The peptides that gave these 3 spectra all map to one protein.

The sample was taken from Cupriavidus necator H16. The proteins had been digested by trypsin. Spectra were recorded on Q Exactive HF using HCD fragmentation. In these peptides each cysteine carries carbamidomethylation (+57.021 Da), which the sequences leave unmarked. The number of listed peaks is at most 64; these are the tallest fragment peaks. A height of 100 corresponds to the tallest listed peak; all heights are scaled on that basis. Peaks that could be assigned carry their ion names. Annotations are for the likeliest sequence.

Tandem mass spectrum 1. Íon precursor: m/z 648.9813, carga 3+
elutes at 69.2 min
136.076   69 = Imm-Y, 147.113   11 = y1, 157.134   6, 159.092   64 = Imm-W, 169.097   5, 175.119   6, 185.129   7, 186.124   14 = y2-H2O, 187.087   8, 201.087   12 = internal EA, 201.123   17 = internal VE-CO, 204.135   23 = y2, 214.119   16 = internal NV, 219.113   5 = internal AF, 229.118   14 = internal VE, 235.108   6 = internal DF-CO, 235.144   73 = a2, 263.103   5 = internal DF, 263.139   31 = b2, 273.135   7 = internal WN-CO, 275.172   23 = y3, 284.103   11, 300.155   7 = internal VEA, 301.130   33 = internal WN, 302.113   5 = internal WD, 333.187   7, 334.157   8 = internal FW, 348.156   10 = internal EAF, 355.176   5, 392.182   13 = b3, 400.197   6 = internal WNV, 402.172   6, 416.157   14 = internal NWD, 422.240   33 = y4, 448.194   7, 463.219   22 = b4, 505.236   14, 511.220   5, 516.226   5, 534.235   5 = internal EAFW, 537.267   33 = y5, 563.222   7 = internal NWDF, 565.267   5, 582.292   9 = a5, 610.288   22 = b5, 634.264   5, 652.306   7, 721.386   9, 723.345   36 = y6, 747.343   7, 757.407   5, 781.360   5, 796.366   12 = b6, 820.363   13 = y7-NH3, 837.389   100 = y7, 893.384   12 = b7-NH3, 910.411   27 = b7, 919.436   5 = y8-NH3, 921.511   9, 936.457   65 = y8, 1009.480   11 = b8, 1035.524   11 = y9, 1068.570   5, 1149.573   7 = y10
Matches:
  YVEAFWNVVNWDFAGK, 99%

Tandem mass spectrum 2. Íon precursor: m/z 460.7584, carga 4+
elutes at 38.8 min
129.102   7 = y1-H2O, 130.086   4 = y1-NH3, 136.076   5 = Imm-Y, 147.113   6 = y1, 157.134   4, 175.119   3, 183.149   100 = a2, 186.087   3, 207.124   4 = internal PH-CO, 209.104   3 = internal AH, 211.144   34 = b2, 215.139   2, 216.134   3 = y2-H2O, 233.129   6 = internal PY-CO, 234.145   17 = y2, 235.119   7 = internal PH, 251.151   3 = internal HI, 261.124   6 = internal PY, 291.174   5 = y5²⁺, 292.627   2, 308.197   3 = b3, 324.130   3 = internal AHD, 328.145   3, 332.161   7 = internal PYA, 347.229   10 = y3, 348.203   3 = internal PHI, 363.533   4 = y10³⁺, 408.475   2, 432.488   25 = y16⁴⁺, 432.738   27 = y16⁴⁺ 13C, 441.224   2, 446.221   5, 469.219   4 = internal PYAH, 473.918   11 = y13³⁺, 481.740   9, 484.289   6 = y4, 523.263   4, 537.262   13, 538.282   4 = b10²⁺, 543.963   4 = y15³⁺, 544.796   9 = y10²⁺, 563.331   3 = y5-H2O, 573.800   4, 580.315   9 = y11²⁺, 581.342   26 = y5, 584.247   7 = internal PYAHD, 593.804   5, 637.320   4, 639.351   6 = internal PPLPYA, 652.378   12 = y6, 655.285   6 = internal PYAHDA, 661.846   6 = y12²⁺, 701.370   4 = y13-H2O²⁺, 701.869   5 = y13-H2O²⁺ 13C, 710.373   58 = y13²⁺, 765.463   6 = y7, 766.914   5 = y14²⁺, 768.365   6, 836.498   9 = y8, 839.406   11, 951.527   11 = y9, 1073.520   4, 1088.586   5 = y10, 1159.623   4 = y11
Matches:
  LPPLPYAHDALAPHISK, 99%

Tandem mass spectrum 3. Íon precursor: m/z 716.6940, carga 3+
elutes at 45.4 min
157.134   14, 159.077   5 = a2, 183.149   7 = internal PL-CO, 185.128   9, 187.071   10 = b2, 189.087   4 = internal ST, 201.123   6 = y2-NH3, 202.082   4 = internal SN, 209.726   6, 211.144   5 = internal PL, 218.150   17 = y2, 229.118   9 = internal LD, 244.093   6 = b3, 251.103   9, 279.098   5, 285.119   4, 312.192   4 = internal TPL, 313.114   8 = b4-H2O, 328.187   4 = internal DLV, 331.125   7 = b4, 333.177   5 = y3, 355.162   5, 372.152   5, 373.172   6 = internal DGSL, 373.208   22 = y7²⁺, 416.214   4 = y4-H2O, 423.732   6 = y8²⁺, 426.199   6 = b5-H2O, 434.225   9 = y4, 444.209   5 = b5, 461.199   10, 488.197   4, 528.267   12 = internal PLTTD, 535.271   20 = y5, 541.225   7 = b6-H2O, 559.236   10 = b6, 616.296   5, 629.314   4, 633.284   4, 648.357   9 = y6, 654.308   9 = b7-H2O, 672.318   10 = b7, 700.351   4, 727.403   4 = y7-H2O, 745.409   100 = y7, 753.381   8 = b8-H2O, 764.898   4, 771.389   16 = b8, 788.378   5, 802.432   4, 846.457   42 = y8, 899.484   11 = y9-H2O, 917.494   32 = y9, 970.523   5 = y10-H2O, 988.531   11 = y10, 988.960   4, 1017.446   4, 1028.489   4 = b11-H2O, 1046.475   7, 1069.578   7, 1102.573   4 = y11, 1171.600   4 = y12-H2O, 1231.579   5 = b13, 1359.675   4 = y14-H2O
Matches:
  ADGSLDLVSTSNAATPLTTDAK, 99%

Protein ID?
Superoxide dismutase (sodA, Q0KE13).

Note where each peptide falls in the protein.
LPPLPYAHDALAPHISK (5-21), ADGSLDLVSTSNAATPLTTDAK (130-151), YVEAFWNVVNWDFAGK (174-189).

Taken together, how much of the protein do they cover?
They cover 55 of 193 residues (28%).